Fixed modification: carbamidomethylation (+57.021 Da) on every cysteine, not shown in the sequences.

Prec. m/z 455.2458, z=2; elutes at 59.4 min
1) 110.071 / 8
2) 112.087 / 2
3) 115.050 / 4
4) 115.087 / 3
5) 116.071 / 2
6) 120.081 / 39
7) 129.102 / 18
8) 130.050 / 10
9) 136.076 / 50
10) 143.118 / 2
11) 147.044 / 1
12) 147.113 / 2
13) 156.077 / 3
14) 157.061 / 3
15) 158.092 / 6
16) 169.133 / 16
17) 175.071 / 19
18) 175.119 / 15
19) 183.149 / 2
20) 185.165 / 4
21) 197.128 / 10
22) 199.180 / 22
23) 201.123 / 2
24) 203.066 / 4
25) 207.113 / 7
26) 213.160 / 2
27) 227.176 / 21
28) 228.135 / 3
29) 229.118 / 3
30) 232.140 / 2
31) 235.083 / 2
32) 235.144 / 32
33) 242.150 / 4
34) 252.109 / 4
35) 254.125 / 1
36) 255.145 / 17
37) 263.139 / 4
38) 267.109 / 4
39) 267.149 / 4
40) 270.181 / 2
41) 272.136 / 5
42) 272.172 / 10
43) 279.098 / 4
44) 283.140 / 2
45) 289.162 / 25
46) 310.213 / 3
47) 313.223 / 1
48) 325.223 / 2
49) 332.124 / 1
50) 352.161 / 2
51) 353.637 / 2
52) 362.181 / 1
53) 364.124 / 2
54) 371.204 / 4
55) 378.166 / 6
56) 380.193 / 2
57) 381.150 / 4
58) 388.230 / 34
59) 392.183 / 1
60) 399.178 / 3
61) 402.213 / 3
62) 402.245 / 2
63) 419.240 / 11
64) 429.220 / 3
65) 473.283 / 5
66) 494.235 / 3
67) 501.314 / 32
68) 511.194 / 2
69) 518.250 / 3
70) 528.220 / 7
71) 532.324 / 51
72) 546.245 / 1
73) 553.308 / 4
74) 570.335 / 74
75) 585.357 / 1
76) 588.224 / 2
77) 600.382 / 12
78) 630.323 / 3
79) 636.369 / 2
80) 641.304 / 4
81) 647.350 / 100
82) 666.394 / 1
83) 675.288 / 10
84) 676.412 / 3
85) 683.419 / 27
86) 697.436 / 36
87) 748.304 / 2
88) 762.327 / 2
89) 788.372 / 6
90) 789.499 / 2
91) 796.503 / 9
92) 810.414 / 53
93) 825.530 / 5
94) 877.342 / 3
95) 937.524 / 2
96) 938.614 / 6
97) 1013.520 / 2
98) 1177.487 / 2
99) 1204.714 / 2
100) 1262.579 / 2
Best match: VYDLFPR (high)
Modified residues: none | Molecular formula: C44H64N10O11 | Monoisotopic mass: 908.4756 Da | Precursor error: +1.6 ppm | Backbone bonds with an ion: 6 of 6 | Measured neutral mass: 908.477 Da
Peak annotations: 112.09 immonium R-NH3, 120.08 immonium F, 136.08 immonium Y, 158.09 y1-NH3, 175.12 y1, 201.12 int(DL-CO), 229.12 int(DL), 235.14 a2, 255.15 y2-NH3, 263.14 b2, 272.17 y2, 279.10 int(YD), 378.17 b3, 392.18 int(YDL), 402.21 y3-NH3, 419.24 y3, 532.32 y4, 630.32 y5-NH3, 647.35 y5, 810.41 y6
Probable second peptide in the scan: DSFFNHEIKPVIVGGR (4+, m/z 454.49): 203.07 b2, 232.14 y2, 289.16 y3, 388.23 y4, 501.31 y5, 600.38 y6, 697.44 y7, 748.30 b6, 825.53 y8, 877.34 b7, 938.61 y9, 1204.71 y11

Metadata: Proteins were cut into peptides with trypsin. MS instrument: Orbitrap Exploris 480.